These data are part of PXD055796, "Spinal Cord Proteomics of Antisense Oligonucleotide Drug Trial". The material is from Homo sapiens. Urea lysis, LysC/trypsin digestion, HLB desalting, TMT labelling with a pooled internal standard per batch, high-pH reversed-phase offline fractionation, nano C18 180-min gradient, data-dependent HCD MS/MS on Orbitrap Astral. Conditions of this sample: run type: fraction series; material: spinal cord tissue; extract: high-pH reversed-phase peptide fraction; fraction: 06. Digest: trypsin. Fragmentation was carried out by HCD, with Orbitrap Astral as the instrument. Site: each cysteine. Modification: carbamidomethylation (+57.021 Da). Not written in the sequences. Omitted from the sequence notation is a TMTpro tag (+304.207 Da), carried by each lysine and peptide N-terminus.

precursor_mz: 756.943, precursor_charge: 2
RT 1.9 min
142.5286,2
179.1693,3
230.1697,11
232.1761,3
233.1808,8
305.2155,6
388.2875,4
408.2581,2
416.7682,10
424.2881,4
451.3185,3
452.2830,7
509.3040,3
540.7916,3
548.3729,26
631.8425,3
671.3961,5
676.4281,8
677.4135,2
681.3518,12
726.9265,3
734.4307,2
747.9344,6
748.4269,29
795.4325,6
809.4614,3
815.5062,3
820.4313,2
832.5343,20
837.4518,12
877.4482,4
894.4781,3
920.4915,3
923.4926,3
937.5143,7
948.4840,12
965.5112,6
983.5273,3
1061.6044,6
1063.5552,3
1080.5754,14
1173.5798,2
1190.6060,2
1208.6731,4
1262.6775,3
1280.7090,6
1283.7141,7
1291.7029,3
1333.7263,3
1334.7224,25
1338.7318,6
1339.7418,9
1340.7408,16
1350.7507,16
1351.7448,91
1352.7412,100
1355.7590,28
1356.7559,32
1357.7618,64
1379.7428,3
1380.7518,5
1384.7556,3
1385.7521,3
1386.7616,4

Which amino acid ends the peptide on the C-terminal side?
K (lysine).

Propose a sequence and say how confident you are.
FGGDRGAPK (prob. 99%)

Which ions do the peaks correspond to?
748.4269 is parent-NH3^2+, 548.3729 is y2, 832.5343 is y5, 837.4518 is b5, 681.3518 is b4, 948.4840 is b7-NH3, 416.7682 is y5^2+, 676.4281 is y4, 452.2830 is b1, 937.5143 is a7, 305.2155 is intact tag, 965.5112 is b7, 747.9344 is parent-H2O^2+, 1061.6044 is y8, 877.4482 is b6-NH3, 424.2881 is a1, 815.5062 is y5-NH3, 451.3185 is y1, 894.4781 is b6, 809.4614 is a5, 509.3040 is b2, 408.2581 is y5-NH3^2+, 820.4313 is b5-NH3

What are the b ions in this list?
b1, b2, b4, b5, b6 and b7.

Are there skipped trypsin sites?
1: after R5.

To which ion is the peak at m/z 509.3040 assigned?
m/z 509.3040, ion b2, the first 2 residues (FG), charge 1+.